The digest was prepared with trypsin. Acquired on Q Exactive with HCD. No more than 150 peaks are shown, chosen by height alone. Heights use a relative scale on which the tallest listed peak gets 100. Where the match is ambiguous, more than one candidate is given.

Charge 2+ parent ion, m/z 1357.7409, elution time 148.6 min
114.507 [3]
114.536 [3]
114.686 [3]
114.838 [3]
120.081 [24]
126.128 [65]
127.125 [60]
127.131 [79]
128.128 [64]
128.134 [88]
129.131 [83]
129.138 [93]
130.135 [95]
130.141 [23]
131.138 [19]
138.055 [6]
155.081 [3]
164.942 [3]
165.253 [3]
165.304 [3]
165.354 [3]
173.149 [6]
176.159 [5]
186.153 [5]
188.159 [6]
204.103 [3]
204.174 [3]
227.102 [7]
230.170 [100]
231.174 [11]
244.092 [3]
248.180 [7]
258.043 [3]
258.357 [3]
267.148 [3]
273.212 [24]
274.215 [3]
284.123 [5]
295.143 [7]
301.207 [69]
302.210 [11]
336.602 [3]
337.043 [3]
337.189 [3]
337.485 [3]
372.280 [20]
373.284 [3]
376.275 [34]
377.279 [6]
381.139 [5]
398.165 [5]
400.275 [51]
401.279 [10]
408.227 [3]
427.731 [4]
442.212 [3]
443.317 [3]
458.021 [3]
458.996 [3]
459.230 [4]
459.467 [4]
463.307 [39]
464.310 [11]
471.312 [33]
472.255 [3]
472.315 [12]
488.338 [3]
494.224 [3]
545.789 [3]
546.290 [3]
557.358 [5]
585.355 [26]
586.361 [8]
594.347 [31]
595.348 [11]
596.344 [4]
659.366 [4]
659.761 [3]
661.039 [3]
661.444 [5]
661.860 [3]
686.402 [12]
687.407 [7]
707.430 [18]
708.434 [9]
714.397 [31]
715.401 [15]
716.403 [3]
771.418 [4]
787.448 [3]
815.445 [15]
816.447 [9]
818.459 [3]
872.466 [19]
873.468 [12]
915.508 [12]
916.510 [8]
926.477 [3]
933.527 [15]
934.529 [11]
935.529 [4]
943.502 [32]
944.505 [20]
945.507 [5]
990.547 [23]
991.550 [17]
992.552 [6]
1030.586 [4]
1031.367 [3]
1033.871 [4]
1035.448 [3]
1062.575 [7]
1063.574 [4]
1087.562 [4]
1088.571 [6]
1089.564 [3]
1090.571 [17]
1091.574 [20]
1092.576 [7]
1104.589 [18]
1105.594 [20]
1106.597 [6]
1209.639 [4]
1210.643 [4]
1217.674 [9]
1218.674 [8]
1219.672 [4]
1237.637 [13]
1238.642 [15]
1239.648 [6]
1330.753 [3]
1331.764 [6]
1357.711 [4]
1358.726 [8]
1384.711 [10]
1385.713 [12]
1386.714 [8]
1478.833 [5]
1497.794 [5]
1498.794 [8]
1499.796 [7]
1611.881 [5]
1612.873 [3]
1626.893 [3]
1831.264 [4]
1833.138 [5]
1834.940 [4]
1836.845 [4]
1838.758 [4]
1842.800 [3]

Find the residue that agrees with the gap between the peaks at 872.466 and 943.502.
Peak-to-peak difference 71.036; matches alanine (A), residue mass 71.037.

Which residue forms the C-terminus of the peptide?
K (lysine).

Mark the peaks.
376.28 is y1, 463.31 is y2, 594.35 is y3, 707.43 is y4, 933.53 is y6, 990.55 is y7, 1104.59 is y8, 1217.67 is y9, 1330.75 is y10, 301.21 is b1, 400.28 is b2, 471.31 is b3, 585.36 is b4, 714.40 is b5, 815.45 is b6, 872.47 is b7, 943.50 is b8, 1090.57 is b9, 1237.64 is b10, 1384.71 is b11, 1497.79 is b12, 818.46 is y5-H2O, 915.51 is y6-H2O, 1087.56 is y8-NH3, 926.48 is b8-NH3, 273.21 is a1, 372.28 is a2, 443.32 is a3, 557.36 is a4, 686.40 is a5, 787.45 is a6, 1062.58 is a9, 1209.64 is a10, 155.08 is int(GP), 227.10 is int(PE), 244.09 is int(NE), 267.15 is int(FF-CO), 284.12 is int(GPE), 295.14 is int(FF), 398.17 is int(NGPE), 408.23 is int(FFL), 442.21 is int(FFF), 120.08 is imm F, 230.17 is whole tag, 126.13 is reporter ion, 127.13 is reporter ion, 127.13 is reporter ion, 128.13 is reporter ion, 128.13 is reporter ion, 129.13 is reporter ion, 129.14 is reporter ion, 130.14 is reporter ion, 130.14 is reporter ion, 131.14 is reporter ion, 231.17 is whole tag M+1, 274.22 is a1 M+1, 302.21 is b1 M+1, 373.28 is a2 M+1, 377.28 is y1 M+1, 401.28 is b2 M+1, 464.31 is y2 M+1, 472.32 is b3 M+1, 586.36 is b4 M+1, 595.35 is y3 M+1, 687.41 is a5 M+1, 708.43 is y4 M+1, 715.40 is b5 M+1, 716.40 is b5 M+2, 816.45 is b6 M+1, 873.47 is b7 M+1, 916.51 is y6-H2O M+1, 934.53 is y6 M+1, 935.53 is y6 M+2, 944.51 is b8 M+1, 945.51 is b8 M+2, 991.55 is y7 M+1, 992.55 is y7 M+2, 1063.57 is a9 M+1, 1088.57 is y8-NH3 M+1, 1091.57 is b9 M+1, 1092.58 is b9 M+2, 1105.59 is y8 M+1, 1106.60 is y8 M+2, 1210.64 is a10 M+1, 1218.67 is y9 M+1, 1219.67 is y9 M+2, 1238.64 is b10 M+1, 1239.65 is b10 M+2, 1385.71 is b11 M+1, 1386.71 is b11 M+2, 1498.79 is b12 M+1, 1499.80 is b12 M+2

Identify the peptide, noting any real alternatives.
(+229.16)-AVANETGAFFFLINGPEIMSK(+229.16) (strong, 90%)

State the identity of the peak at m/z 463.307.
The ion y2 gives the peak at m/z 463.307; it corresponds to the last 2 residues (SK), charge 1+.

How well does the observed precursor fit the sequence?
Against the calculated m/z of 1357.7350, the error is +4.3 ppm.

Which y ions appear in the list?
y1, y2, y3, y4, y6, y7, y8, y9 and y10.

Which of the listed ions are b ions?
b1, b2, b3, b4, b5, b6, b7, b8, b9, b10, b11 and b12.